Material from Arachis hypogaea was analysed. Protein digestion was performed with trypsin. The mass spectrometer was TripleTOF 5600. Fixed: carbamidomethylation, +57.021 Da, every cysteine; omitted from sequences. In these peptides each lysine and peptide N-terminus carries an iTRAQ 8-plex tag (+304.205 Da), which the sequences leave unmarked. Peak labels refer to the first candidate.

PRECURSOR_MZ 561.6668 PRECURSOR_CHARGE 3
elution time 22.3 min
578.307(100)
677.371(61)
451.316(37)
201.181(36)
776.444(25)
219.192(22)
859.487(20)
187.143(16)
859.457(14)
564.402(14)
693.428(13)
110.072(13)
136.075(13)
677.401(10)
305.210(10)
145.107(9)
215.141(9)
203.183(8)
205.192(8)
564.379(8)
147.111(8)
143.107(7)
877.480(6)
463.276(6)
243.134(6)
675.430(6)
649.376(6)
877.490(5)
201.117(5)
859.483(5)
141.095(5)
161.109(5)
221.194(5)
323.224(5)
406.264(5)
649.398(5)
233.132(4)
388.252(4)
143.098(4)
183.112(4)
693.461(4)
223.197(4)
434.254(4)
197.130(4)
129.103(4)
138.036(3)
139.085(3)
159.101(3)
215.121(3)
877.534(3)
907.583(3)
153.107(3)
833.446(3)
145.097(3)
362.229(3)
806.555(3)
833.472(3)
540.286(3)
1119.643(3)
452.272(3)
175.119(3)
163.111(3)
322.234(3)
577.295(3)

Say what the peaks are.
m/z 451.32: y1 +K
m/z 564.40: y2 +L
m/z 693.46: y3 +E
m/z 806.56: y4 +I
m/z 907.58: y5 +T
m/z 406.26: b1 +T
m/z 463.28: b2 +G
m/z 578.31: b3 +D
m/z 677.37: b4 +V
m/z 776.44: b5 +V
m/z 877.49: b6 +T
m/z 1119.64: b8 +IE
m/z 675.43: y3-H2O
m/z 859.48: b6-H2O
m/z 649.38: a4
m/z 187.14: int(TI-CO)
m/z 197.13: int(TI-H2O)
m/z 215.14: int(TI)
m/z 243.13: int(IE)
m/z 305.21: whole tag

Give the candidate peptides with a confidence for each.
TGDVVTIELK (0.99)

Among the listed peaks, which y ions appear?
y1, y2, y3, y4 and y5.

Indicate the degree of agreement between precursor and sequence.
The computed m/z is 561.6765; the error is therefore -17.2 ppm.

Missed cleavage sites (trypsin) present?
No.